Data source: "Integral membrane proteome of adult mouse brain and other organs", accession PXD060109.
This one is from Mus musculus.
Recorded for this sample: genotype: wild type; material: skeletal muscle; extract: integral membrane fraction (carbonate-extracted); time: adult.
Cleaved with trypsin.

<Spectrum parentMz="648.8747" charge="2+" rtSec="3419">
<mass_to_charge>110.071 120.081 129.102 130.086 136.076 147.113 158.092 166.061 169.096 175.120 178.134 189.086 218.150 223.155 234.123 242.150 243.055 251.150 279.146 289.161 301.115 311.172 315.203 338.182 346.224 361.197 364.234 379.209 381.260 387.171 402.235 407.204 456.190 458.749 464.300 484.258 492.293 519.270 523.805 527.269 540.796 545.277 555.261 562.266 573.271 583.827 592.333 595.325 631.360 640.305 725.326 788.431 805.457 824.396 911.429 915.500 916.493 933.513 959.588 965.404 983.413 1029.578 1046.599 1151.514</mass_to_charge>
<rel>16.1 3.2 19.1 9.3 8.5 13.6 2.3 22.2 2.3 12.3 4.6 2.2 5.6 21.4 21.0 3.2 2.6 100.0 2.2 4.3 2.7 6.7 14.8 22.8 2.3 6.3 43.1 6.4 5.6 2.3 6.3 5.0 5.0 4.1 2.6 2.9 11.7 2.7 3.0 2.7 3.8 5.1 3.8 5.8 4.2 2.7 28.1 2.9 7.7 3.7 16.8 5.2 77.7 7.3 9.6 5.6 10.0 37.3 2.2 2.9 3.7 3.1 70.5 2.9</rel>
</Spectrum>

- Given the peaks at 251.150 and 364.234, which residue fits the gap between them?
  Between the peaks lies a gap of 113.084, matching leucine or isoleucine (L/I), for which the residue mass is 113.084.

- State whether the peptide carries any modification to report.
  No.

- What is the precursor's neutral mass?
  In daltons, 1295.735, from (m/z − 1.00728) × 2.

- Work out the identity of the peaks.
  H immonium 110.07
Y immonium 136.08
y_1-NH3 158.09
y_1 175.12
a_2 223.16
internal LQ 242.15
b_2 251.15
y_2 338.18
b_3-H2O 346.22
b_3 364.23
internal HLQ 379.21
y_7-NH3++ 458.75
a_4 464.30
b_4 492.29
y_8++ 523.81
y_9++ 592.33
y_4 595.33
y_6-NH3 788.43
y_6 805.46
y_7-H2O 915.50
y_7-NH3 916.49
y_7 933.51
y_8-NH3 1029.58
y_8 1046.60

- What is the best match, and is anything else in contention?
  - LHLQPIKEYR (prob. 99%)

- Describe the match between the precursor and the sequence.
  The error is -0.1 ppm relative to the theoretical m/z of 648.8748.

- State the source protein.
  Ryanodine receptor 1 (Ryr1, E9PZQ0), residues 822 to 831.

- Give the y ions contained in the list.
  y1, y2, y4, y6, y7, y8 and y9.

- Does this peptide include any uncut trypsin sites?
  1 (after K7).